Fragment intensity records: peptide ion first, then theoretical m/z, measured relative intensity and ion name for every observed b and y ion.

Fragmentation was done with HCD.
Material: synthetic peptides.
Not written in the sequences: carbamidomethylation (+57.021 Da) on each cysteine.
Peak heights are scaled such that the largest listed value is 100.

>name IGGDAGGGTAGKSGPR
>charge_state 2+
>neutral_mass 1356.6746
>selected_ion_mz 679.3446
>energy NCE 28
M/Z, height, Ion
944.491, 100, y11
565.781, 87, y13²⁺
472.749, 54, y11²⁺
887.469, 38, y10
508.268, 36, y12²⁺
343.161, 29, b4
672.379, 27, y7
416.225, 27, y4
414.198, 26, b5
601.342, 25, y6
830.448, 24, y9
1015.528, 20, y12
1130.555, 13, y13
773.426, 13, y8
444.238, 12, y10²⁺
329.193, 11, y3
471.220, 9, b6
528.241, 6, b7
544.320, 5, y5
686.310, 5, b9
415.728, 4, y9²⁺
585.263, 4, b8
1029.496, 3, b13
272.172, 3, y2
757.348, 3, b10
387.217, 3, y8²⁺
942.464, 2, b12
175.119, 2, y1
814.369, 2, b11
171.113, 1, b2
228.134, 1, b3
$$$$

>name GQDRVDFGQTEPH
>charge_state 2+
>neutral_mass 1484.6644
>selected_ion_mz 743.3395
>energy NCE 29
M/Z, height, Ion
253.130, 100, y2
1233.549, 56, b11
156.077, 21, y1
671.311, 14, b6
1003.459, 6, b9
1104.507, 5, b10
815.368, 4, y7
593.286, 4, y10²⁺
818.379, 4, b7
483.220, 3, y4
875.401, 3, b8
382.172, 3, y3
457.215, 3, b4
552.757, 3, b10²⁺
668.300, 2, y6
556.284, 2, b5
502.233, 2, b9²⁺
186.087, 2, b2
930.395, 1, y8
1330.602, 1, b12
617.278, 1, b11²⁺
1029.464, 1, y9
665.805, 1, b12²⁺
650.799, 1, y11²⁺
438.204, 1, b8²⁺
611.278, 1, y5
301.114, 1, b3
714.829, 1, y12²⁺
409.693, 1, b7²⁺
$$$$

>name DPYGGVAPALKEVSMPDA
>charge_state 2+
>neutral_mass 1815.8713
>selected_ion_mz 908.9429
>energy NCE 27
M/Z, height, Ion
302.135, 100, y3
660.299, 35, b7
589.262, 25, b6
1157.587, 23, y11
213.087, 22, b2
433.172, 16, b4
433.175, 16, y4
490.193, 12, b5
1228.624, 10, y12
376.150, 8, b3
758.379, 7, b15²⁺
876.413, 6, y8
941.473, 6, b10
1515.751, 5, b15
1297.679, 4, b13
1384.711, 4, b14
1384.714, 4, y14
692.859, 3, b14²⁺
692.861, 3, y14²⁺
520.207, 2, y5
$$$$